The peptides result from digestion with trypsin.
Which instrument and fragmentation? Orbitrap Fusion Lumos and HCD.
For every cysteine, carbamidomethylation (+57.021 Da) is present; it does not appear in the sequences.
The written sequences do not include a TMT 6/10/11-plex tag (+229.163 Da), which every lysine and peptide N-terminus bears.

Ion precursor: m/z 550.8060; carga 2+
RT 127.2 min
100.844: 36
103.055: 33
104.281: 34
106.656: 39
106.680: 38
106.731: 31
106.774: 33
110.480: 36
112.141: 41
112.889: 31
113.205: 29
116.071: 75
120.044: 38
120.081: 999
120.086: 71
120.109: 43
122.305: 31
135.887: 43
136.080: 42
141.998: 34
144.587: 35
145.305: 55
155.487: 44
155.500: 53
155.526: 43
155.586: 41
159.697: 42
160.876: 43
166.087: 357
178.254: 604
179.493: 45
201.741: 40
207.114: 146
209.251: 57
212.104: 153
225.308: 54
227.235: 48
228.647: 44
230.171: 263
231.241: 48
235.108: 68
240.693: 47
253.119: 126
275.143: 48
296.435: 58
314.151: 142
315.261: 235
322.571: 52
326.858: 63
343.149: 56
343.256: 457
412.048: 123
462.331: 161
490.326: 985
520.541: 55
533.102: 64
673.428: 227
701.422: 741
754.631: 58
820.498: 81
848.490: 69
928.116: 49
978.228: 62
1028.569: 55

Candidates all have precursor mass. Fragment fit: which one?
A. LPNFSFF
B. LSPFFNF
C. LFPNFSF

Which one? C, LFPNFSF.

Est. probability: 95%
Annotation: 166.09: y1, 253.12: y2, 343.26: b1, 490.33: b2, 701.42: b4, 848.49: b5, 235.11: y2-H2O, 315.26: a1, 462.33: a2, 673.43: a4, 820.50: a5, 212.10: internal PN, 120.08: imm F, 230.17: intact tag